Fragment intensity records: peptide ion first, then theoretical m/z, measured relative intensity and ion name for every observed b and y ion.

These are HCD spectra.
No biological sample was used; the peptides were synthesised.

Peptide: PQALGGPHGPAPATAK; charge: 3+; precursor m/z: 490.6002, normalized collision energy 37
| 147.113 | 85.4 | "y1",
| 218.150 | 53.5 | "y2",
| 226.119 | 100.0 | "b2",
| 297.156 | 40.2 | "b3",
| 319.198 | 31.7 | "y3",
| 379.701 | 12.4 | "b8 2+",
| 390.235 | 8.1 | "y4",
| 408.212 | 13.9 | "b9 2+",
| 425.233 | 9.9 | "y9 2+",
| 473.759 | 10.1 | "y10 2+",
| 487.287 | 70.5 | "y5",
| 492.257 | 35.6 | "b11 2+",
| 502.270 | 6.6 | "y11 2+",
| 524.283 | 23.0 | "b6",
| 530.780 | 23.8 | "y12 2+",
| 558.325 | 6.7 | "y6",
| 576.301 | 6.6 | "b13 2+",
| 587.322 | 21.9 | "y13 2+",
| 621.336 | 6.5 | "b7",
| 622.841 | 31.7 | "y14 2+",
| 655.377 | 33.6 | "y7",
| 712.399 | 63.6 | "y8",
| 758.394 | 30.2 | "b8",
| 815.416 | 7.2 | "b9",
| 849.458 | 16.3 | "y9",
| 946.510 | 9.1 | "y10",
| 983.506 | 9.7 | "b11",
| 1003.532 | 8.2 | "y11",
| 1060.553 | 10.2 | "y12"

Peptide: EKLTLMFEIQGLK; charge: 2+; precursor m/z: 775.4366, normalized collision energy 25
| 147.113 | 17.1 | "y1",
| 258.145 | 13.8 | "b2",
| 371.229 | 61.0 | "b3",
| 445.277 | 9.9 | "y4",
| 472.277 | 10.4 | "b4",
| 585.361 | 13.9 | "b5",
| 687.404 | 17.2 | "y6",
| 716.401 | 10.6 | "b6",
| 834.472 | 52.4 | "y7",
| 965.512 | 100.0 | "y8",
| 1078.597 | 59.0 | "y9",
| 1179.644 | 82.6 | "y10",
| 1292.728 | 72.5 | "y11"

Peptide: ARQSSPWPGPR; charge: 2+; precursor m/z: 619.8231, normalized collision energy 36
| 175.119 | 29.6 | "y1",
| 228.146 | 32.2 | "b2",
| 272.172 | 20.4 | "y2",
| 314.164 | 9.3 | "b6 2+",
| 329.193 | 13.0 | "y3",
| 426.246 | 73.0 | "y4",
| 443.236 | 3.1 | "b4",
| 530.268 | 23.0 | "b5",
| 584.305 | 4.8 | "y10 2+",
| 612.325 | 4.9 | "y5",
| 709.378 | 68.3 | "y6",
| 796.410 | 41.1 | "y7",
| 813.400 | 100.0 | "b7",
| 883.442 | 59.6 | "y8",
| 967.474 | 33.7 | "b9",
| 1011.501 | 72.0 | "y9",
| 1064.527 | 3.9 | "b10"

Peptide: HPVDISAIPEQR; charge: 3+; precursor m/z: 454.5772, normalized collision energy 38
| 175.119 | 13.6 | "y1",
| 235.119 | 25.2 | "b2",
| 265.140 | 20.1 | "y4 2+",
| 303.178 | 38.1 | "y2",
| 334.187 | 3.8 | "b3",
| 432.220 | 19.9 | "y3",
| 449.214 | 12.6 | "b4",
| 529.273 | 100.0 | "y4",
| 530.277 | 22.2 | "b10 2+",
| 562.298 | 6.9 | "b5",
| 642.357 | 3.7 | "y5",
| 649.330 | 7.2 | "b6",
| 713.394 | 2.7 | "y6",
| 720.367 | 12.6 | "b7"

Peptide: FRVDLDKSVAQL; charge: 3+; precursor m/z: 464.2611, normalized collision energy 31
| 132.102 | 100.0 | "y1",
| 260.160 | 9.5 | "y2",
| 304.177 | 8.4 | "b2",
| 403.245 | 4.7 | "b3",
| 481.259 | 15.5 | "b8 2+",
| 517.298 | 14.0 | "y5",
| 518.272 | 31.6 | "b4",
| 530.793 | 9.2 | "b9 2+",
| 566.311 | 8.4 | "b10 2+",
| 631.356 | 12.8 | "b5",
| 746.383 | 55.9 | "b6",
| 874.478 | 14.1 | "b7"

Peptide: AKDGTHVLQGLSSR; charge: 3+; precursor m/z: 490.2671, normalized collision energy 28
| 175.119 | 2.0 | "y1",
| 200.139 | 12.2 | "b2",
| 262.151 | 1.7 | "y2",
| 305.651 | 14.7 | "b6 2+",
| 315.166 | 5.8 | "b3",
| 324.177 | 3.3 | "y6 2+",
| 349.183 | 10.3 | "y3",
| 355.185 | 19.9 | "b7 2+",
| 380.719 | 3.6 | "y7 2+",
| 411.727 | 11.3 | "b8 2+",
| 430.253 | 0.9 | "y8 2+",
| 462.267 | 6.4 | "y4",
| 473.235 | 0.7 | "b5",
| 475.756 | 10.7 | "b9 2+",
| 498.783 | 10.6 | "y9 2+",
| 504.267 | 3.6 | "b10 2+",
| 519.289 | 42.7 | "y5",
| 549.307 | 1.7 | "y10 2+",
| 560.809 | 1.4 | "b11 2+",
| 577.817 | 20.5 | "y11 2+",
| 604.325 | 2.8 | "b12 2+",
| 610.294 | 20.6 | "b6",
| 635.331 | 100.0 | "y12 2+",
| 647.347 | 43.8 | "y6",
| 699.378 | 5.3 | "y13 2+",
| 709.363 | 10.1 | "b7",
| 760.431 | 43.5 | "y7",
| 822.447 | 4.1 | "b8",
| 859.500 | 12.0 | "y8"

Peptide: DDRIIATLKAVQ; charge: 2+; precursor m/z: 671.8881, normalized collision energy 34
| 147.076 | 51.2 | "y1",
| 231.061 | 1.0 | "b2",
| 246.145 | 25.6 | "y2",
| 317.182 | 4.0 | "y3",
| 387.162 | 6.0 | "b3",
| 393.211 | 2.0 | "b7 2+",
| 445.277 | 7.8 | "y4",
| 449.753 | 0.7 | "b8 2+",
| 500.246 | 3.9 | "b4",
| 513.801 | 4.3 | "b9 2+",
| 549.319 | 100.0 | "b10 2+",
| 556.861 | 6.8 | "y10 2+",
| 558.361 | 1.8 | "y5",
| 598.854 | 32.4 | "b11 2+",
| 613.330 | 9.8 | "b5",
| 614.375 | 14.1 | "y11 2+",
| 659.409 | 1.1 | "y6",
| 684.367 | 11.0 | "b6",
| 730.446 | 1.9 | "y7",
| 785.415 | 24.4 | "b7",
| 843.530 | 1.1 | "y8",
| 898.499 | 60.5 | "b8",
| 956.614 | 0.9 | "y9",
| 1026.594 | 27.5 | "b9",
| 1097.631 | 12.1 | "b10",
| 1196.700 | 5.0 | "b11"